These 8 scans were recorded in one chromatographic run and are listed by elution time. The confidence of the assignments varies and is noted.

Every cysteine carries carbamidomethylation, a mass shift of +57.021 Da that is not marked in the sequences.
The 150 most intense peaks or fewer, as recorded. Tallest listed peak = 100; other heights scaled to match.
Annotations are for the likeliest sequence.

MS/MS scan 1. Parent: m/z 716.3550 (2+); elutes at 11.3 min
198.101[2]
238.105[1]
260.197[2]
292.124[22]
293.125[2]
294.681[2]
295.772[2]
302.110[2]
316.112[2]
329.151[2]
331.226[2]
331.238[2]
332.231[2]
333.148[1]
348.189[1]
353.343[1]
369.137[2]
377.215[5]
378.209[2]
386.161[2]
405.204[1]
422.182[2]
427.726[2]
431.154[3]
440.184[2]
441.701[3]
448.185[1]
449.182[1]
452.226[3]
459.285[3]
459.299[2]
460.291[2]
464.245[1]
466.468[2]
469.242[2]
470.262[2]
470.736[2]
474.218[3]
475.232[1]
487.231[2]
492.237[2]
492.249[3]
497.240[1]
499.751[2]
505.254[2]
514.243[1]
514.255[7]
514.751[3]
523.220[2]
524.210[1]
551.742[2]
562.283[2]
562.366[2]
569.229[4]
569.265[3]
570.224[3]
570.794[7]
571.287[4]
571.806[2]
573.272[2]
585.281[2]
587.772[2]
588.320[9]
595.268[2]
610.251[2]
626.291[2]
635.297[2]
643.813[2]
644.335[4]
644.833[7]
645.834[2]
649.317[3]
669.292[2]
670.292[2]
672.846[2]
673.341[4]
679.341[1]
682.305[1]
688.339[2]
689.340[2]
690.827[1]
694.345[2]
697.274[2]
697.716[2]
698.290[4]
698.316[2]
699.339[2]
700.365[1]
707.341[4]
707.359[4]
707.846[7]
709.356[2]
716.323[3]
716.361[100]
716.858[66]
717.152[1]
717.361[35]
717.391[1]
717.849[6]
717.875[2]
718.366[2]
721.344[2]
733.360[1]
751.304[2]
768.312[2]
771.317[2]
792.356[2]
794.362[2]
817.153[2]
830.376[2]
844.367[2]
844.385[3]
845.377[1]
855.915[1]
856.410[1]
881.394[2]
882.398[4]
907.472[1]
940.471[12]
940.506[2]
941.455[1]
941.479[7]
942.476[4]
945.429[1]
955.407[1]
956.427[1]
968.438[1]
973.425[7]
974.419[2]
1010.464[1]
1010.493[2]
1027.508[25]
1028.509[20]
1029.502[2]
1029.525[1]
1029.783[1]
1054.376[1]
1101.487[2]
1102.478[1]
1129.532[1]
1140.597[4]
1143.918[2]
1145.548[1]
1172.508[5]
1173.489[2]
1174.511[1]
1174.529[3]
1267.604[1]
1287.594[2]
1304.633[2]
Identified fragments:
y2	260.197
y3	331.238
y4	459.299
y5	588.320
y8	940.471
y8(2+)	470.736
y9	1027.508
y9(2+)	514.255
y10	1140.597
y10(2+)	570.794
y11(2+)	644.335
y12(2+)	672.846
b3	292.124
b4	405.204
b5	492.249
b8	844.385
b9	973.425
b9(2+)	487.231
b10	1101.487
b11	1172.508
y9-NH3	1010.493
y9-H2O(2+)	505.254
y10-NH3(2+)	562.283
b7-H2O	698.316
b9-H2O	955.407
b12-H2O	1267.604
a4	377.215
a5	464.245
p-H2O(2+)	707.359
p-NH3(2+)	707.846
p(2+)	716.361
FIS internal	348.189
SSHQ internal	440.184
HQEQ internal	523.220
b3 13C	293.125
p(2+) 13C	716.858
p(2+) 13C2	717.361
y8 13C	941.479
y8 13C2	942.476
y9 13C	1028.509
Proposed peptides: {"SGFISSHQEQALK": "very high, 99%"}
Modifications: none | Error: -13.9 ppm

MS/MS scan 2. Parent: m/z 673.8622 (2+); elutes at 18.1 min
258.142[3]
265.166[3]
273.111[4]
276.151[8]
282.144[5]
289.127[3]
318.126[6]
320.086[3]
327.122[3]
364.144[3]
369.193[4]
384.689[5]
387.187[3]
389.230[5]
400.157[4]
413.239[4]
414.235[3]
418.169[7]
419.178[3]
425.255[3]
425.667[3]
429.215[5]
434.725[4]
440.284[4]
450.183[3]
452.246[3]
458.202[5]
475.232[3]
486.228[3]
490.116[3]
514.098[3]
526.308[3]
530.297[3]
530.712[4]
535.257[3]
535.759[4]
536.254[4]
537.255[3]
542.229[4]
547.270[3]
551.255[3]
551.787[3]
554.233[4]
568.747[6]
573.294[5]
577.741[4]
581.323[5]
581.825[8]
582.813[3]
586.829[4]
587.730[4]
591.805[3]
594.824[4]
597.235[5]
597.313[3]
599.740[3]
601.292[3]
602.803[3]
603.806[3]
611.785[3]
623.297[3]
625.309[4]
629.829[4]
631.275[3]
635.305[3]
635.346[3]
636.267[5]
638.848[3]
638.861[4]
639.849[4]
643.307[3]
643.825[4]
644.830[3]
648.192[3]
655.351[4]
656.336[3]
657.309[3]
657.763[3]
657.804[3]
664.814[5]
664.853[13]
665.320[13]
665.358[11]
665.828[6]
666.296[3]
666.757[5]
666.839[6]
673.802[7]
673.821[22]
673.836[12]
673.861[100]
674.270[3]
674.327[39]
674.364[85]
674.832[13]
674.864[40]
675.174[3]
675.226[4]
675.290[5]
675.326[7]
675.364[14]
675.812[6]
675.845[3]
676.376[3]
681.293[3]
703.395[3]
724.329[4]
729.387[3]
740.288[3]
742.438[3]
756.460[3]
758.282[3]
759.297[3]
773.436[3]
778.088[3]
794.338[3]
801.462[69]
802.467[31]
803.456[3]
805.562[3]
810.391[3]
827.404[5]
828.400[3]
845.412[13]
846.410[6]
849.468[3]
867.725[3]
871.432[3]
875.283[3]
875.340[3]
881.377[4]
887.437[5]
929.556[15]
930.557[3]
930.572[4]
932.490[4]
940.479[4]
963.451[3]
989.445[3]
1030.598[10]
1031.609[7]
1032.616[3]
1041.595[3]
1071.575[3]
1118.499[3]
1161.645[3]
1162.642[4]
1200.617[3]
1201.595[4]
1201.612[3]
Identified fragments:
y2	276.151
y3	389.230
y7	801.462
y8	929.556
y9	1030.598
y10	1161.645
y10(2+)	581.323
b4	418.169
b6	643.307
b8	845.412
b10	1071.575
b11	1200.617
y2-H2O	258.142
y11-NH3(2+)	629.829
b4-H2O	400.157
b6-H2O	625.309
b8-H2O	827.404
b9-H2O	940.479
b11-H2O(2+)	591.805
a3	289.127
p-H2O(2+)	664.853
p(2+)	673.861
p-H2O(2+) 13C	665.358
p(2+) 13C	674.364
p(2+) 13C2	674.864
y7 13C	802.467
b8-H2O 13C	828.400
b8 13C	846.410
y8 13C	930.557
y9 13C	1031.609
y9 13C2	1032.616
y10 13C	1162.642
b11 13C	1201.612
Proposed peptides: {"ANMTKPTTIIEK": "very high, 99%"}
Modifications: none | Error: -13.1 ppm

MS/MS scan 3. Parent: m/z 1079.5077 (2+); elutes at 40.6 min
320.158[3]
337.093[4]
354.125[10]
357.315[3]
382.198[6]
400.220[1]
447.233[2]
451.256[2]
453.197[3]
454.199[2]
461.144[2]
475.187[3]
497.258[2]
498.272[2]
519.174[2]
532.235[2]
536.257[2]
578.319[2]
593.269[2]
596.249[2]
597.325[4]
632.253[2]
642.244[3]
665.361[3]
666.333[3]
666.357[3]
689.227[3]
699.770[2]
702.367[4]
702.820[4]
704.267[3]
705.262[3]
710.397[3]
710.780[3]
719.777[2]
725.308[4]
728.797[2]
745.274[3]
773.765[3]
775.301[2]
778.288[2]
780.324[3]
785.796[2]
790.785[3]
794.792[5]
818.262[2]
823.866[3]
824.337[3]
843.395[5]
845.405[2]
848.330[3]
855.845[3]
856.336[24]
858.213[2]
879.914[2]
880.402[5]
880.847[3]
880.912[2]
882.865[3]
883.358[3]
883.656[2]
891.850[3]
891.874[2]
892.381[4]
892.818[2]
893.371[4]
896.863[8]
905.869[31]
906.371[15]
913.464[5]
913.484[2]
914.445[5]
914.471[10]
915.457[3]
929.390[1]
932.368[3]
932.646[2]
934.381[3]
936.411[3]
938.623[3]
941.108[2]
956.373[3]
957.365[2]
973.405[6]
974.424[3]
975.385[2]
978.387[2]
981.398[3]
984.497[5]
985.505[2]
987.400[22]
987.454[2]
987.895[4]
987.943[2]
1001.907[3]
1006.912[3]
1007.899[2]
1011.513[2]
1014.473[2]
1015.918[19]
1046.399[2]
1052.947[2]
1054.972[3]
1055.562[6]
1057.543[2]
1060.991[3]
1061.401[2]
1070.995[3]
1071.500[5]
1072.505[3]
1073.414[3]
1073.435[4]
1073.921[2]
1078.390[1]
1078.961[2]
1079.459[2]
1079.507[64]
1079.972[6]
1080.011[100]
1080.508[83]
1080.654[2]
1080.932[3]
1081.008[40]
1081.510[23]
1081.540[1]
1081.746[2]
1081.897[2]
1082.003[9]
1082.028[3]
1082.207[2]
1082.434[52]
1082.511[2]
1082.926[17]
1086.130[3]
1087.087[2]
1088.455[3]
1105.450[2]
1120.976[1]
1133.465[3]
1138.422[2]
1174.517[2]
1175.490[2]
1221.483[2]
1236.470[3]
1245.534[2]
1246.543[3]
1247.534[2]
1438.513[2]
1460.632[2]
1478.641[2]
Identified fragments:
y6	702.367
y8	913.464
y9	984.497
y10	1055.562
y16(2+)	879.914
y18(2+)	987.454
b4	400.220
b5	497.258
b8	843.395
b9	974.424
b11	1174.517
b12	1245.534
b4-H2O	382.198
b6-H2O	578.319
b7-H2O	665.361
b7-NH3	666.357
p-NH3(2+)	1070.995
p(2+)	1079.507
y9 13C	985.505
p-NH3(2+) 13C	1071.500
p(2+) 13C	1080.011
p(2+) 13C2	1080.508
p(2+) 13C3	1081.008
b12 13C	1246.543
Proposed peptides: {"ALSQPVSCMEAAPNPTESLR": "low, 45%", "something else": "low, 55%"}

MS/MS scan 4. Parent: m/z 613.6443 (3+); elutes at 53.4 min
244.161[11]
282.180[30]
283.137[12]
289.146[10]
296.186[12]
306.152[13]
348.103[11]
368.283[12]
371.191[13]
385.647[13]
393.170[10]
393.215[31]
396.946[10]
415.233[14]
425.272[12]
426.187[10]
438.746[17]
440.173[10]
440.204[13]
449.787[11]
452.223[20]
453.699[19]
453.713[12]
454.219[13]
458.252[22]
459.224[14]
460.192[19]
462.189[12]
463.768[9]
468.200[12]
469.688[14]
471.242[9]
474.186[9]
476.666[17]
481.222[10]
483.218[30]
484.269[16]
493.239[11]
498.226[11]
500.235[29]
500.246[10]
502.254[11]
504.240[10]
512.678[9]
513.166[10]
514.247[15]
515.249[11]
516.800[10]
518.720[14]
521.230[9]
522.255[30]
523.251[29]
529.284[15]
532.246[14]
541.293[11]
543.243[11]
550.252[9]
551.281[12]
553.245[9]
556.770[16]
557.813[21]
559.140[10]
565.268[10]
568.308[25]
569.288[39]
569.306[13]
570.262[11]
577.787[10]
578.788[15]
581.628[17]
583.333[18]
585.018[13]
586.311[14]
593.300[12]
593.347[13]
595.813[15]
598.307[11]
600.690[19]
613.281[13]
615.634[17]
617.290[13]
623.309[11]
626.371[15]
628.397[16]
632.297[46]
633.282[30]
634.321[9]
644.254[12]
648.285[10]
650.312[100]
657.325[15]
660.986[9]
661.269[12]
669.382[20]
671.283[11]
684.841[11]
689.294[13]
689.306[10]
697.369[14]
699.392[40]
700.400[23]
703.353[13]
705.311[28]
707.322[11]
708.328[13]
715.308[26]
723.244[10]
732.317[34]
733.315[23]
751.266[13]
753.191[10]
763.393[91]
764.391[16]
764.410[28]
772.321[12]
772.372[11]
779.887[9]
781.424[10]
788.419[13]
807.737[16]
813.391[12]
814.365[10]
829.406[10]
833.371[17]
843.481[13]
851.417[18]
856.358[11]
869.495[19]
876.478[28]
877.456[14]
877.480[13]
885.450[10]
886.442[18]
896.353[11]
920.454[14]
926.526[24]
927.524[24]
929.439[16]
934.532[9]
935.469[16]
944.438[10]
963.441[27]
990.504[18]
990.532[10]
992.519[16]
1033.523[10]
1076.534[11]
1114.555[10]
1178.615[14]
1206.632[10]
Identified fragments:
y3	393.215
y4	522.255
y5	650.312
y6	763.393
y7	876.478
y7(2+)	438.746
y9	990.532
b5	500.246
b9(2+)	453.713
b10	963.441
b11	1076.534
y4-H2O	504.240
y5-H2O	632.297
y5-NH3	633.282
y6-CH4SO	699.392
y8-H2O(2+)	458.252
y9-CH4SO	926.526
b4-NH3	426.187
b5-NH3	483.218
b7-H2O	732.317
b12-H2O(2+)	586.311
LQE internal	371.191
LLQE internal	484.269
EK(carb)GY internal	521.230
y6-CH4SO 13C	700.400
b7-H2O 13C	733.315
y6 13C	764.391
y7 13C	877.480
y9-CH4SO 13C	927.524
Proposed peptides: {"AAEK(carb)GYSVGGLLQEVM(ox)K": "very low, 30%", "(carb)-AAEKGYSVGGLLQEVM(ox)K": "very low, 10%", "something else": "low, 60%"}
The fragments leave the site open.

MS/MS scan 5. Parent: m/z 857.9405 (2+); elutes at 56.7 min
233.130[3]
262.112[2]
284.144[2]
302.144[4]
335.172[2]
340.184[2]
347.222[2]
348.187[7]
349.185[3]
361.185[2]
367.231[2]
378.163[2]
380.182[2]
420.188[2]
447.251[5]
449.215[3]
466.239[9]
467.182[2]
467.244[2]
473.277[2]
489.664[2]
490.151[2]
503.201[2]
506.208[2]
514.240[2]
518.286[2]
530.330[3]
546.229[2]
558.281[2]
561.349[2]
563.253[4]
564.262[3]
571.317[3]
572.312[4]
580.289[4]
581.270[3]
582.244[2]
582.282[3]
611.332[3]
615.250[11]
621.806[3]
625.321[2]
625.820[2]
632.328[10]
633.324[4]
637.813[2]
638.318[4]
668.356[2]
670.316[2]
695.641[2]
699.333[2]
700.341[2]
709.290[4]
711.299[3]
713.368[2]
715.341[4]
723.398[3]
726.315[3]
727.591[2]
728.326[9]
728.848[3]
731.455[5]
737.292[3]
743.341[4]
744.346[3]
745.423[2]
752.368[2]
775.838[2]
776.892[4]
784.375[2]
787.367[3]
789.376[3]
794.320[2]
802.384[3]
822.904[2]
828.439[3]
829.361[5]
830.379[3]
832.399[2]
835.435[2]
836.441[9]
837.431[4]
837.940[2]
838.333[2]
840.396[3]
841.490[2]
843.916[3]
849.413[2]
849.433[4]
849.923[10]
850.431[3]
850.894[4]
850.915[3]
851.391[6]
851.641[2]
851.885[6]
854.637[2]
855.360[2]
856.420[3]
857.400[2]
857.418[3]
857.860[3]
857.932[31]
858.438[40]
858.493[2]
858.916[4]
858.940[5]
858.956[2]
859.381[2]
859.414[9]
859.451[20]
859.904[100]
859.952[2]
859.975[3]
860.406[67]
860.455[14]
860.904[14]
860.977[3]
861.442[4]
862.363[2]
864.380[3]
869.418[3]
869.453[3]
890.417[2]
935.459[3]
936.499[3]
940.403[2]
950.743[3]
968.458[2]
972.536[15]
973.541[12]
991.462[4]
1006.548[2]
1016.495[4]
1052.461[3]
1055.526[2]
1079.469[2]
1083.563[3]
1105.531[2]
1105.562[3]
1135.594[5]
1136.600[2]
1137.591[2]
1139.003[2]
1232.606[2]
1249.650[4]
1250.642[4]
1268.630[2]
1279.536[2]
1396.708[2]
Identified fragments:
y3	348.187
y4	447.251
y5	518.286
y6	632.328
y7	745.423
y9	972.536
y10	1135.594
y11	1249.650
y11(2+)	625.321
y12	1396.708
b3	466.239
b4	580.289
b5	743.341
b8	1083.563
b10	1268.630
y11-NH3	1232.606
b2-NH3	302.144
b3-NH3	449.215
b4-NH3	563.253
b5-NH3	726.315
b10-H2O(2+)	625.820
p-NH3(2+)	849.433
b3 13C	467.244
b5 13C	744.346
y9 13C	973.541
y10 13C	1136.600
Proposed peptides: {"K(carb)FFNYINLNAVSNK": "high, 85%", "something else": "very low, 15%"}
Modifications: carbamylation on K1 | Error: -10.1 ppm

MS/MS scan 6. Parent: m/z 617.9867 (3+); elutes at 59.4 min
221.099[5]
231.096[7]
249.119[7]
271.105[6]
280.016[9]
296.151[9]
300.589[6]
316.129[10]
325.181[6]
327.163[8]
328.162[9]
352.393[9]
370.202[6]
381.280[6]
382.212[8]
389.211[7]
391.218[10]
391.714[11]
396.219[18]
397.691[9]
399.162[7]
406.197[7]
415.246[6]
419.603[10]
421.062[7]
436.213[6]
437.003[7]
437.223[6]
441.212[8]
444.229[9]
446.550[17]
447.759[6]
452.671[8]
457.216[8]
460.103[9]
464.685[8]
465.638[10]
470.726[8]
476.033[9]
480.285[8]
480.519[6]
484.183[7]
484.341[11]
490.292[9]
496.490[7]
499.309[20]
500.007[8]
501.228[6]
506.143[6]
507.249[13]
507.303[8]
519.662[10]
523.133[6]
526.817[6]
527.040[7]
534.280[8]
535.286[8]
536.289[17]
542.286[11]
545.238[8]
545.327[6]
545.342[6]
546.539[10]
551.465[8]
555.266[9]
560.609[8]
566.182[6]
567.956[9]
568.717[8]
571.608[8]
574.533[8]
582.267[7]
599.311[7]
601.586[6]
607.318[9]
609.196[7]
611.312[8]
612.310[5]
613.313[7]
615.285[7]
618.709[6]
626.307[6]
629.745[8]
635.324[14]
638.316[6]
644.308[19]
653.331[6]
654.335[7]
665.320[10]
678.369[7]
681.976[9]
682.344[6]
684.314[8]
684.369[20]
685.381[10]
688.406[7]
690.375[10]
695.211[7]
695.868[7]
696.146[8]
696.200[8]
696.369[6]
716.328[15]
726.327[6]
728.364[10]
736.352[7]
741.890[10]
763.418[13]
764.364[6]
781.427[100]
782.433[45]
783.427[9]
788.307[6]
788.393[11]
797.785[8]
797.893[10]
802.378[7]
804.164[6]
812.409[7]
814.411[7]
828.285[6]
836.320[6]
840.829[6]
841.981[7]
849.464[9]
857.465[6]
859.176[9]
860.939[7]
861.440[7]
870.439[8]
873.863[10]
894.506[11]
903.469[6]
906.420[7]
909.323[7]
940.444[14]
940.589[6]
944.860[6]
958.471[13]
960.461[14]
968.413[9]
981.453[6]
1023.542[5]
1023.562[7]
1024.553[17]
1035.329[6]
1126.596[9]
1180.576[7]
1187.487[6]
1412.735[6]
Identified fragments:
y5	684.369
y6	781.427
y6(2+)	391.218
y7	894.506
y7(2+)	447.759
y8	1023.562
y12(2+)	741.890
b4	370.202
b6	542.286
b7	728.364
b9	958.471
y4-H2O	480.285
y6-H2O	763.418
y6-H2O(2+)	382.212
y15-H2O(2+)	860.939
b8-NH3	812.409
b9-H2O	940.444
WLH internal	437.223
PWLH internal	534.280
PWLHT internal	635.324
y6 13C	782.433
y15-H2O(2+) 13C	861.440
Proposed peptides: {"LGAQATWTELPWLHTK": "high, 85%", "something else": "very low, 15%"}
Modifications: none | Error: -16.0 ppm

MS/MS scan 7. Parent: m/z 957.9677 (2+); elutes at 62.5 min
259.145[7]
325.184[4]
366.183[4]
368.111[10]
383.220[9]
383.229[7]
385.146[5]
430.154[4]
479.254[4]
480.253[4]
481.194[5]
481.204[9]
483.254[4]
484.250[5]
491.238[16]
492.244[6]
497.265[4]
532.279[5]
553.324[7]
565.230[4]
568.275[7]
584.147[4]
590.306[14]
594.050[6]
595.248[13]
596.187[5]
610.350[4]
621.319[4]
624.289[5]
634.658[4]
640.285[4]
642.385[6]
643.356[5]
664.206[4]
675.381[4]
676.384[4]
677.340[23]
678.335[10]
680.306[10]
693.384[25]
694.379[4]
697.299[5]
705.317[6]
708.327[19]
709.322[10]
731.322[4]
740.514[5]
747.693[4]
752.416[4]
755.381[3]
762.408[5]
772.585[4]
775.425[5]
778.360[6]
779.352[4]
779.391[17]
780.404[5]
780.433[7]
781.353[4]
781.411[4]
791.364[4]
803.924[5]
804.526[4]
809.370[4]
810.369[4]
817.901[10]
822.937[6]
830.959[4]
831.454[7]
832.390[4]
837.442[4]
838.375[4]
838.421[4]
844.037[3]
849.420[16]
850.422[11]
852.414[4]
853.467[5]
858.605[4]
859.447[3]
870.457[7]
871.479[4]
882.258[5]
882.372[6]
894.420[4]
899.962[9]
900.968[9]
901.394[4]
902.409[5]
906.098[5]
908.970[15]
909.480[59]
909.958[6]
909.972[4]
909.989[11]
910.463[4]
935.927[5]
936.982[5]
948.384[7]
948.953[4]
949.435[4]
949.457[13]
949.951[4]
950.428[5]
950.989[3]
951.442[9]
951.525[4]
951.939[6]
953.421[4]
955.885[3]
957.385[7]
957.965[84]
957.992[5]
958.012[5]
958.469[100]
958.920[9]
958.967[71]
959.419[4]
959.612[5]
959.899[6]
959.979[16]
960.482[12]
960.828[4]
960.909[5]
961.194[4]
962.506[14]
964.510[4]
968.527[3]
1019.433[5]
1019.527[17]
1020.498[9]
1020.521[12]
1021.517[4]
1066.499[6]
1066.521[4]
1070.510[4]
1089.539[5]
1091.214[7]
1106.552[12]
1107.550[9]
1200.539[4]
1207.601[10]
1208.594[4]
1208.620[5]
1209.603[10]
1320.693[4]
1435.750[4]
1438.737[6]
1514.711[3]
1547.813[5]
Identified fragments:
y4	491.238
y5	590.306
y6	677.340
y8	849.420
y9	962.506
y10	1019.527
y11	1106.552
y12	1207.601
y13	1320.693
y15	1547.813
y16(2+)	830.959
b3	368.111
b4	481.204
b5	595.248
b6	708.327
b7	809.370
b9	953.421
b10	1066.499
y8-NH3	832.390
y11-NH3	1089.539
b4-H3PO4	383.229
b5-H3PO4	497.265
b6-H3PO4	610.350
b7-H2O	791.364
b10-H3PO4	968.527
p-H3PO4(2+)	908.970
p-H2O(2+)	948.953
p-NH3(2+)	949.457
p(2+)	957.965
y4 13C	492.244
b7 13C	810.369
y16(2+) 13C	831.454
y8 13C	850.422
p-NH3(2+) 13C	949.951
p(2+) 13C	958.469
p(2+) 13C2	958.967
y11 13C	1107.550
y12 13C	1208.594
Proposed peptides: {"S(ph)SIINLTSGLATSVTNEK": "low, 50%", "SS(ph)IINLTSGLATSVTNEK": "low, 50%"}
The fragments leave the site open.

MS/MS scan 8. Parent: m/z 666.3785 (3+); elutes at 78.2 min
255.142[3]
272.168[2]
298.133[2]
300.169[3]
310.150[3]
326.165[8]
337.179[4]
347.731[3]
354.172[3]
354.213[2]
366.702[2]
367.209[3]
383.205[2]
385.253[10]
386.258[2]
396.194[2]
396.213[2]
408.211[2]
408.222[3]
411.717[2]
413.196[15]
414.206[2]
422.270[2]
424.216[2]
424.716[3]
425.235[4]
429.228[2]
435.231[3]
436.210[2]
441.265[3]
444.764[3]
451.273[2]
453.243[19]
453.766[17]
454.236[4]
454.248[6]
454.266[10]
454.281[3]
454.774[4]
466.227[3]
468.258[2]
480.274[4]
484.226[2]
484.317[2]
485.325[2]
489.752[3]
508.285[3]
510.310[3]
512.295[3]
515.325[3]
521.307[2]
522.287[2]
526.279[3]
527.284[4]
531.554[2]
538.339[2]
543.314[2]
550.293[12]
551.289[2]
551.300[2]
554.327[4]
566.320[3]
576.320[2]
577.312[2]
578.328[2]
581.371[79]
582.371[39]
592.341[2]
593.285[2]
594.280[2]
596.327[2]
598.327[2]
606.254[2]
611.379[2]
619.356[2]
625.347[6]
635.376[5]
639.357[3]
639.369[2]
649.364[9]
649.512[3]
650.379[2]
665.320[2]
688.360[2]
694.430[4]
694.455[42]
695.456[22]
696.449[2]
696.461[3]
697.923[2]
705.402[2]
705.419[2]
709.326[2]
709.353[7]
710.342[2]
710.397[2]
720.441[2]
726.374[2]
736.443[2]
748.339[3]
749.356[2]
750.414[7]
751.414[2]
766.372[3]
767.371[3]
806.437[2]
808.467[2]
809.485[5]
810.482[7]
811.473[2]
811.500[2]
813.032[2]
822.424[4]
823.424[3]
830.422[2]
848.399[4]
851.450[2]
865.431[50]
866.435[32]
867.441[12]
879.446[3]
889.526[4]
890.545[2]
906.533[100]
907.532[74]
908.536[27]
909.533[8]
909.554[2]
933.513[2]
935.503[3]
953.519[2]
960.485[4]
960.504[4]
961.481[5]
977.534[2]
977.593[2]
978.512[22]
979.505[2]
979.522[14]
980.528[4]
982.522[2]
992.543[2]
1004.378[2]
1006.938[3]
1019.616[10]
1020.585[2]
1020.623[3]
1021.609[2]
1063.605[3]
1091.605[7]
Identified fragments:
y2	272.168
y3	385.253
y4	484.317
y5	581.371
y6	694.455
y6(2+)	347.731
y7	809.485
y8	906.533
y8(2+)	453.766
y9	1019.616
y9(2+)	510.310
y15(2+)	808.467
b5	453.243
b6	550.293
b7	649.364
b8	750.414
b9	865.431
b10	978.512
b11	1091.605
y2-NH3	255.142
y8-H2O(2+)	444.764
b5-H2O	435.231
b5-NH3	436.210
b9-NH3	848.399
b10-H2O	960.504
b10-NH3	961.481
a11	1063.605
LPD internal	326.165
GPQA internal	354.172
PVTD internal	413.196
DLPV internal	425.235
VTDL internal	429.228
PDLPV internal	522.287
PVTDL internal	526.279
PVTDLL internal	639.369
y3 13C	386.258
b5 13C	454.248
y8(2+) 13C	454.266
b6 13C	551.300
y5 13C	582.371
y6 13C	695.456
y6 13C2	696.461
b8 13C	751.414
b9 13C	866.435
b9 13C2	867.441
y8 13C	907.532
y8 13C2	908.536
y8 13C3	909.533
b10 13C	979.522
b10 13C2	980.528
y9 13C	1020.623
Proposed peptides: {"VGPQAPVTDLLPDLPVIPR": "very high, 99%"}
Modifications: none | Error: -11.0 ppm

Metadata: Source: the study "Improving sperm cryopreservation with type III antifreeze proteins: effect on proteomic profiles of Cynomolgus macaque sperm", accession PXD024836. The sample: organism: Macaca fascicularis; material: sperm. Digested with trypsin. Acquired on timsTOF Pro.